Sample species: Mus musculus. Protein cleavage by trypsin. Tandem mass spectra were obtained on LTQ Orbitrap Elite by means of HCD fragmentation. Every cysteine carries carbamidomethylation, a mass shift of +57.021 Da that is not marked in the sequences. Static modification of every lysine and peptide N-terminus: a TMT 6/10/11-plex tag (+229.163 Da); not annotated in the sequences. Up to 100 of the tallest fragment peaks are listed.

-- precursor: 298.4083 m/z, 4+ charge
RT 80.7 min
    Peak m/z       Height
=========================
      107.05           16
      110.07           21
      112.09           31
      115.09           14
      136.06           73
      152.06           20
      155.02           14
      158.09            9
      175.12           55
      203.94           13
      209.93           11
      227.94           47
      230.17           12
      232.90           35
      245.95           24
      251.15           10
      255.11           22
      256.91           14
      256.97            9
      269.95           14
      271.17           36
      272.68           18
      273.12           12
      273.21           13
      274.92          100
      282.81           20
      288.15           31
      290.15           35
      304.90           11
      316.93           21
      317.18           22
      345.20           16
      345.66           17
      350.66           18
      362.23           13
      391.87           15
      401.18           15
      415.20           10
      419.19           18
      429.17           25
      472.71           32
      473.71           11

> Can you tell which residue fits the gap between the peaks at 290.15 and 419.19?
The separation is 129.04, consistent with glutamate (E) at residue mass 129.04.

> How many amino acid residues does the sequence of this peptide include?
Residue count: 7.

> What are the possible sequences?
DRDREDR
Confidence in the match: very strong

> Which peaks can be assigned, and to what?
[(175.12, "y1+"), (290.15, "y2+"), (419.19, "y3+"), (288.15, "y4++"), (345.66, "y5++"), (282.81, "y6+++"), (345.20, "b1+"), (251.15, "b2++"), (158.09, "y1-NH3+"), (273.12, "y2-NH3+"), (401.18, "y3-H2O+"), (415.20, "y6-NH3++"), (112.09, "imm R-NH3"), (230.17, "cleaved tag")]

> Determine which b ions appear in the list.
b1 and b2.